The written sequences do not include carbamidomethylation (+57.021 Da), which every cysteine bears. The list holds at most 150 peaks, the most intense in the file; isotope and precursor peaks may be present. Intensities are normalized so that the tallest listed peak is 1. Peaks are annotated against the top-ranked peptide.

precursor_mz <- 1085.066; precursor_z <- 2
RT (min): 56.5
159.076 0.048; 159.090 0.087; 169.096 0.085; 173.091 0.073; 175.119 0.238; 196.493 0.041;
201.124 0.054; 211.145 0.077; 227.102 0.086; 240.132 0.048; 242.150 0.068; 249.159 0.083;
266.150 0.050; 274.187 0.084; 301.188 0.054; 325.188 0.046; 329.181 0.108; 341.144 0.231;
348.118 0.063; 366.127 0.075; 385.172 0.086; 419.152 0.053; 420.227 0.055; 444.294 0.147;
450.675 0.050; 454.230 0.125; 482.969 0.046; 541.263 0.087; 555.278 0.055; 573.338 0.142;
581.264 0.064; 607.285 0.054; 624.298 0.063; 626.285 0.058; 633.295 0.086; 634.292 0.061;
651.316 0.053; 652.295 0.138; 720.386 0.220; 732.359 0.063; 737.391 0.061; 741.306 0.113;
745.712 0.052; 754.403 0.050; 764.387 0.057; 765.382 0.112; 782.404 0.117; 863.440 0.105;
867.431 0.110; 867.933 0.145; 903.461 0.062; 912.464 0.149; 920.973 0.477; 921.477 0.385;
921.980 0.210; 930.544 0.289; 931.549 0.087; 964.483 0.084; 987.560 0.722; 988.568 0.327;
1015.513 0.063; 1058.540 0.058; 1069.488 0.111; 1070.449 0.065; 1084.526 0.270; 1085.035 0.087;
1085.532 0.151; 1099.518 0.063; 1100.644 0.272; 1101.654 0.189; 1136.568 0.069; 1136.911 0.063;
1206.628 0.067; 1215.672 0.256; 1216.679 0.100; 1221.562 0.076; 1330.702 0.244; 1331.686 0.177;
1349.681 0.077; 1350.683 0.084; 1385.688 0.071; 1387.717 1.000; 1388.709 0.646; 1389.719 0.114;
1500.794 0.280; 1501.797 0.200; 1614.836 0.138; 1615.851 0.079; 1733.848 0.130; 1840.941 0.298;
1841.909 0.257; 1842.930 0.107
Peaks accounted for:
- y1, 175.119
- internal LS, 201.124
- internal PL, 211.145
- internal PE, 227.102
- b3, 242.150
- y2, 274.187
- a4, 301.188
- b4, 329.181
- internal PEN, 341.144
- y4, 444.294
- internal PENL, 454.230
- b6, 555.278
- y5, 573.338
- b7-H2O, 651.316
- b7-NH3, 652.295
- a8, 754.403
- b8-H2O, 764.387
- b8-NH3, 765.382
- b8, 782.404
- y16-H2O++, 863.440
- y17-NH3++, 912.464
- y17++, 920.973
- y17++ M+1, 921.477
- y17++ M+2, 921.980
- y8, 930.544
- y8 M+1, 931.549
- y18++, 964.483
- y9, 987.560
- y9 M+1, 988.568
- b11, 1069.488
- y10, 1100.644
- y10 M+1, 1101.654
- y11, 1215.672
- y11 M+1, 1216.679
- b13-H2O, 1221.562
- y12, 1330.702
- y13, 1387.717
- y13 M+1, 1388.709
- y13 M+2, 1389.719
- y14, 1500.794
- y14 M+1, 1501.797
- y15, 1614.836
- y15 M+1, 1615.851
- y17, 1840.941
Potential peptides:
1) AGLSPENLGDDLGPLFEAVVR (0.99)
Calculated mass: 2168.1113 Da
Backbone bonds with an ion: 14 of 20
Neutral mass: 2168.117 Da

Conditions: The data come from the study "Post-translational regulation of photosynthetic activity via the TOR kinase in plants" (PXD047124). organism=Nicotiana benthamiana. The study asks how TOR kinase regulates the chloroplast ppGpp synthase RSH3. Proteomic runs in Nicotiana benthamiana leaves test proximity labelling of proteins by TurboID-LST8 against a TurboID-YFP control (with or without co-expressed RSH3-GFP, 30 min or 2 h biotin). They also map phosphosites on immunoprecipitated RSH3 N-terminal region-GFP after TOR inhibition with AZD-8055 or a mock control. The sample: material: leaf; treatment: biotin labelling; time: 2 h; extract: streptavidin enrichment of biotinylated proteins. Proteins were cut into peptides with trypsin. Instrument and fragmentation method: Q Exactive, HCD.